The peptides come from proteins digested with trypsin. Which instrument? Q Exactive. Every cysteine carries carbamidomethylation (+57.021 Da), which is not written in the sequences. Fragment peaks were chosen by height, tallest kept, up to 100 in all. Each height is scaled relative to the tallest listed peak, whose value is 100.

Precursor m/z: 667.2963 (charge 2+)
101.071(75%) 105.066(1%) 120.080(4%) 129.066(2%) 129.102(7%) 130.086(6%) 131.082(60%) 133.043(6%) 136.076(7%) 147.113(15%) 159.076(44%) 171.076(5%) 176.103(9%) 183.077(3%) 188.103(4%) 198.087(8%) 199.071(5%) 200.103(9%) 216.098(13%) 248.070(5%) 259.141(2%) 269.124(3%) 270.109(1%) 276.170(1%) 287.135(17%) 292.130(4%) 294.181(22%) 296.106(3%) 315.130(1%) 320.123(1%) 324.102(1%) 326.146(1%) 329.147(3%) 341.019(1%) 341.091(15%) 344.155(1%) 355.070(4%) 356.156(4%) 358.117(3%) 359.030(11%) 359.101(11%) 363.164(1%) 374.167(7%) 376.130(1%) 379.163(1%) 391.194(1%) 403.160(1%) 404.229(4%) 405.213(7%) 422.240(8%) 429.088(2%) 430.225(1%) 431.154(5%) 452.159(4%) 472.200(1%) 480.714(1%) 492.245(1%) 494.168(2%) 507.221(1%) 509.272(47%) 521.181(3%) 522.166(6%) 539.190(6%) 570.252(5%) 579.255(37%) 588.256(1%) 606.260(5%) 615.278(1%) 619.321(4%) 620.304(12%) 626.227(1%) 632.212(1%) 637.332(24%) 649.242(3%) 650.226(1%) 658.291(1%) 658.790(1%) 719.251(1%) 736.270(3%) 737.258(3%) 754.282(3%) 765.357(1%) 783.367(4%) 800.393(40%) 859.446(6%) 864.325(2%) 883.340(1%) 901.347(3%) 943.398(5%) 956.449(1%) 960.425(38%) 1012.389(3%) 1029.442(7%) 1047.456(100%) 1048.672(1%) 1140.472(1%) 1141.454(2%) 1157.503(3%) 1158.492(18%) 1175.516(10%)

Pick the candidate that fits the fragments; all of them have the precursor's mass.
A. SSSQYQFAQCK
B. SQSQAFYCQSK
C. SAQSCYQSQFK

C
The matched b and y ions number 2 for A, 2 for B and 14 for C.

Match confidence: 99%
Interpreted peaks:
101.07 → imm Q
120.08 → imm F
129.10 → y1-H2O+
130.09 → y1-NH3+
131.08 → a2+
133.04 → imm C(cam)
136.08 → imm Y
147.11 → y1+
159.08 → b2+
188.10 → internal-QS-CO
198.09 → internal-QS-H2O
200.10 → internal-AQ
216.10 → internal-QS
248.07 → internal-SC
259.14 → a3+
269.12 → b3-H2O+
270.11 → b3-NH3+
276.17 → y2-H2O+
287.14 → b3+
292.13 → internal-YQ
294.18 → y2+
296.11 → internal-CY-CO
324.10 → internal-CY
326.15 → internal-QSQ-H2O
344.16 → internal-QSQ
356.16 → b4-H2O+
358.12 → internal-QSC-H2O
363.16 → internal-SQF
374.17 → b4+
376.13 → internal-QSC
379.16 → internal-YQS
404.23 → y3-H2O+
405.21 → y3-NH3+
422.24 → y3+
452.16 → internal-CYQ
472.20 → y7-NH3++
480.71 → y7++
492.25 → y4-NH3+
507.22 → internal-YQSQ
509.27 → y4+
539.19 → internal-QSCY
579.26 → y9-H2O++
588.26 → y9++
619.32 → y5-H2O+
620.30 → y5-NH3+
637.33 → y5+
658.29 → precursor-H2O++
658.79 → precursor-H2O++ iso1
783.37 → y6-NH3+
800.39 → y6+
943.40 → y7-NH3+
960.43 → y7+
1029.44 → y8-H2O+
1047.46 → y8+
1157.50 → y9-H2O+
1158.49 → y9-NH3+
1175.52 → y9+